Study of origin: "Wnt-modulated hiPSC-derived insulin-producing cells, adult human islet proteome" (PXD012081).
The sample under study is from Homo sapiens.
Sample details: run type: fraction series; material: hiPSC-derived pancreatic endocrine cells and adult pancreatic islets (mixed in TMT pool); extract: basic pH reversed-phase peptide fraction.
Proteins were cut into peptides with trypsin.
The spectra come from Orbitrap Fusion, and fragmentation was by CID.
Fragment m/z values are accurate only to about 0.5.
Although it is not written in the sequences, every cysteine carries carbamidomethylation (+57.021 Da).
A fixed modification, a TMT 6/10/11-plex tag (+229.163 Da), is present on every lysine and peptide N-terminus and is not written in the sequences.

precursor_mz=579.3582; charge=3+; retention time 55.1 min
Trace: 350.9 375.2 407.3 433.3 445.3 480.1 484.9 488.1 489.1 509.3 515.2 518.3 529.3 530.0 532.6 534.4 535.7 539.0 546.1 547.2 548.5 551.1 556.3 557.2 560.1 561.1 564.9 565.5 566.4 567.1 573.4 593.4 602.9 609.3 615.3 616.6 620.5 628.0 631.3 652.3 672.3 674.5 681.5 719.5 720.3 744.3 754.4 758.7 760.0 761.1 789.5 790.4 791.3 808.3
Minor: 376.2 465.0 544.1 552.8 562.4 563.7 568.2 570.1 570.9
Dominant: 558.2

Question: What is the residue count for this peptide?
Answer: 9 residues in total.

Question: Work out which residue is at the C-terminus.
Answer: The residue is lysine (K).

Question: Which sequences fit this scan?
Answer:
1. KLIDEM[Oxidation]VGK (0.98)

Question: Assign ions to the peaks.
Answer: 465.0 b4 2+ | 376.2 y1 | 433.3 y2

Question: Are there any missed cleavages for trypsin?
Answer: The sequence shows 1: after K1.

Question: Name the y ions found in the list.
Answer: y1 and y2.